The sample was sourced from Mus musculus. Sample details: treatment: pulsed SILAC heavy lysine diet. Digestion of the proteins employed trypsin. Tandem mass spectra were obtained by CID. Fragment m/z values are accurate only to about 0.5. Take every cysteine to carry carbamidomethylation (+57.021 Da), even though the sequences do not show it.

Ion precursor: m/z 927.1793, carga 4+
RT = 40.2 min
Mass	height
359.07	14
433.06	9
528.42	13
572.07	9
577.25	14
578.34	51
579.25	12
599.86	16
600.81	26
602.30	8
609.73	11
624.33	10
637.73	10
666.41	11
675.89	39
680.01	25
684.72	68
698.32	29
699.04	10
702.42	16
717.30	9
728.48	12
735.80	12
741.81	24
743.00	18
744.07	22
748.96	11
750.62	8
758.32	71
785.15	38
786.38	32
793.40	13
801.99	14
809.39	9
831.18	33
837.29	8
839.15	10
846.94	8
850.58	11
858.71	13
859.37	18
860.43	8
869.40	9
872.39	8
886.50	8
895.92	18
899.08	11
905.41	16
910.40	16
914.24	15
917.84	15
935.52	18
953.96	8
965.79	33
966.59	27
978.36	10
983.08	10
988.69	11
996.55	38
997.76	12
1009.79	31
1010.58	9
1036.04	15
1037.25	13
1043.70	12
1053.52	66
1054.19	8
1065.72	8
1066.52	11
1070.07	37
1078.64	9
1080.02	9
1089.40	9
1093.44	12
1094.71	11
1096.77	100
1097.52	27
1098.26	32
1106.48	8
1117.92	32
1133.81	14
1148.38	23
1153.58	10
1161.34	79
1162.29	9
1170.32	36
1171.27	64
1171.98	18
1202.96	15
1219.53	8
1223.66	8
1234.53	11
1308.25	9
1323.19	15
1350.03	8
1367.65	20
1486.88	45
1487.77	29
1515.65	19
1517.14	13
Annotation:
mz,ion
578.34,y5
785.15,y15++
965.79,y18++ +SQF
1009.79,y19++ +S
1096.77,y21++ +SS
1170.32,y22++ +F
1117.92,y32+++
728.48,b7
978.36,b9 +HL
1065.72,b10 +S
1367.65,b13 +SSQ
684.72,b13++
758.32,b14++ +F
1106.48,b32+++
1219.53,b24-H2O++
837.29,a8
579.25,y5 13C
Assignment: LLEGEDAHLSSSQFSSSSQFSSGSQSSRDVTSTNR, high
PTMs: none; Calculated mass: 3704.6786 Da; Mass error: +2.6 ppm; Bonds covered: 11 of 34; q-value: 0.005; From protein: Keratin, type I cytoskeletal 14 (Krt14, Q61781); Protein positions: 424-458; Neutral mass: 3704.688 Da; Stretches of unproven order: L1-E3, G4-A7, H8-L9, S11-Q13, S18-F20, S21-V30, T31-S32, T33-R35